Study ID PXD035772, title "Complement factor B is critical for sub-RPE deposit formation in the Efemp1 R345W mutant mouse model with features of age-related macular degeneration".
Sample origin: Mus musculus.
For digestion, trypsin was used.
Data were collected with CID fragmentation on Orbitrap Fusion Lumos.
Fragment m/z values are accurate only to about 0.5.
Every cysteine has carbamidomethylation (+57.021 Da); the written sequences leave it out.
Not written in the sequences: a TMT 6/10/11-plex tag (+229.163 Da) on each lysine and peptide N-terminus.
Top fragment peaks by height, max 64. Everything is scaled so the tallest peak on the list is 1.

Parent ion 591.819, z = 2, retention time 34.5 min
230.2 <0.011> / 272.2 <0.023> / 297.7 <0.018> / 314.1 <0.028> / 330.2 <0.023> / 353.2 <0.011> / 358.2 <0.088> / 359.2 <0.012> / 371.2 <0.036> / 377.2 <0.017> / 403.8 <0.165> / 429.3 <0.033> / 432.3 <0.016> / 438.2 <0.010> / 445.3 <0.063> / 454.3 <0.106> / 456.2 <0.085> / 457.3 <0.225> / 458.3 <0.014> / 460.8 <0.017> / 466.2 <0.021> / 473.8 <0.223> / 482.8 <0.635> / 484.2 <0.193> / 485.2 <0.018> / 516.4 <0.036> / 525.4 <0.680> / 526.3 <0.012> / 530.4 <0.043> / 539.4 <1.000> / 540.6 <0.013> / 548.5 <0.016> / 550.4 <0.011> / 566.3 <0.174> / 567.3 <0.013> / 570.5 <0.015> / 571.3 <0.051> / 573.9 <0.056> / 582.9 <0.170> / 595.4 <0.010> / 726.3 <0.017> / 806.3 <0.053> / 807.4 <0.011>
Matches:
1. QVHPDTGIS (99%)
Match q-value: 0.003
Measured neutral mass: 1181.623 Da
Peptide ends: one end was not made by the enzyme
Order taken from the database: H3-D5
Fragment ions:
ion	m/z
a1+	330.2
b1+	358.2
b5++	403.8
a2+	429.3
b6++	454.3
b2+	457.3
b2+ iso1	458.3
b7++	482.8
b8++	539.4
a3+	566.3
y6-H2O+	571.3
precursor-H2O++	582.9
b5+	806.3